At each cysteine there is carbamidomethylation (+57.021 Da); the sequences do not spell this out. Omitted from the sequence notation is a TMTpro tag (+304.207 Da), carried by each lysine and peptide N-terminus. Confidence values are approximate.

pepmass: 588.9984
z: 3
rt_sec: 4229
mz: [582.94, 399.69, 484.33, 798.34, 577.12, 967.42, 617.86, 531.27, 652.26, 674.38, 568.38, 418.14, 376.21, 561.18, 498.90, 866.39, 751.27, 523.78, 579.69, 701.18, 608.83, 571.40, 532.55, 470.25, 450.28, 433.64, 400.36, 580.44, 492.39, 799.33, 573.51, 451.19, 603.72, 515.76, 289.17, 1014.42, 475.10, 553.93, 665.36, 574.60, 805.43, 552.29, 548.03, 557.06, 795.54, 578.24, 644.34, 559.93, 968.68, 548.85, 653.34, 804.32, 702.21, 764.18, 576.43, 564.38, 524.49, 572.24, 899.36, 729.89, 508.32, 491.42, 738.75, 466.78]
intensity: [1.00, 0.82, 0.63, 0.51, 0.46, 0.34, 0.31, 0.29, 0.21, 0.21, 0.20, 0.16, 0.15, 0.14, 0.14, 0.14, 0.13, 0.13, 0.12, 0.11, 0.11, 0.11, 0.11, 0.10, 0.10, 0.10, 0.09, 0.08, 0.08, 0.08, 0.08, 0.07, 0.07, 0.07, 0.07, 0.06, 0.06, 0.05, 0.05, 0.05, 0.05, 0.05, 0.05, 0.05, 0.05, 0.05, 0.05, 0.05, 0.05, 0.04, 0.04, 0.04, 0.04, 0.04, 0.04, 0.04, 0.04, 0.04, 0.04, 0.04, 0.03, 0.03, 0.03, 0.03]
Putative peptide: VTFVDTPGIIENR [0.99]
Molecular formula: C73[13C]7H130N18[15N]2O24
Calculated mass: 1763.9742 Da
Intensity explained: 71%
Bond coverage: 9 of 12
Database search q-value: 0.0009
Source protein: Sarcalumenin (SRL, Q86TD4)
Location: 186-198
Precursor neutral mass: 1763.973 Da
Interpreted peaks:
- 289.17: y2
- 376.21: a1
- 399.69: y7++
- 418.14: y3
- 433.64: b5++
- 450.28: y8++
- 484.33: b6++
- 498.90: y9-H2O++
- 523.78: b7-H2O++
- 531.27: y4
- 532.55: b7++
- 561.18: b8++
- 582.94: prec-H2O+++
- 608.83: b9-H2O++
- 617.86: b9++
- 644.34: y5
- 652.26: b3
- 653.34: b3 13C
- 674.38: b10++
- 701.18: y6
- 702.21: y6 13C
- 751.27: b4
- 798.34: y7
- 799.33: y7 13C
- 866.39: b5
- 899.36: y8
- 967.42: b6
- 1014.42: y9

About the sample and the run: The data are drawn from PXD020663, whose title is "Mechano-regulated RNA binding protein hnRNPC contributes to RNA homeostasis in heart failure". Taxonomy: Homo sapiens. The sample was digested using trypsin. Recorded with CID fragmentation (instrument: Orbitrap Fusion Lumos). MS2 resolution: low (0.5 m/z tolerance).